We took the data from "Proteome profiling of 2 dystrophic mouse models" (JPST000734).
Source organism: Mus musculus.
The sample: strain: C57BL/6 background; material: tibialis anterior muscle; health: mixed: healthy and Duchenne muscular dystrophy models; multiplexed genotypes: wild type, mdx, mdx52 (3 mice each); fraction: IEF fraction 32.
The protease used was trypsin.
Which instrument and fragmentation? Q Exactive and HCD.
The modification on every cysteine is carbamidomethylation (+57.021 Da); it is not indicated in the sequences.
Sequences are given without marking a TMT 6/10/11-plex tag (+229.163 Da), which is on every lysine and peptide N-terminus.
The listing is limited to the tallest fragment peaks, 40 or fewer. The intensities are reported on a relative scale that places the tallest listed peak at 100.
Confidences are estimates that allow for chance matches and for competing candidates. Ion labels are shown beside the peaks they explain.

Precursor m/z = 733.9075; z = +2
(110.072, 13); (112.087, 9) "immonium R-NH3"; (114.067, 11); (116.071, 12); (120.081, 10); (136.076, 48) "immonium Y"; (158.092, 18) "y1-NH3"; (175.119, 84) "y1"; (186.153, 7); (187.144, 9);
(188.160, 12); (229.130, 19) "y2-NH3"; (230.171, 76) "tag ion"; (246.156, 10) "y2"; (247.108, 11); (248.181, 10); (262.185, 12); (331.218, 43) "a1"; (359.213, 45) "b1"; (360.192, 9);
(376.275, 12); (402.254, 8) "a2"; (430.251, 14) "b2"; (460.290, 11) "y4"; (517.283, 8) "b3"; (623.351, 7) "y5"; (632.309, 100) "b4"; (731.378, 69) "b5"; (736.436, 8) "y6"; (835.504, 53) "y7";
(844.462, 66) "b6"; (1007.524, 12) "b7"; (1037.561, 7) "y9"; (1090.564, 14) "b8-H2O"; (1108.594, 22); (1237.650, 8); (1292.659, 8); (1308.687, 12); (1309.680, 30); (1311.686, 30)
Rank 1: EASDVLYTIAR (very strong, 99%)
Modified residues: only the fixed ones; Calculated monoisotopic mass: 1465.7979 Da; Precursor mass error: +1.7 ppm; Share of listed intensity explained: 75%; Backbone bonds with an ion: 9 of 10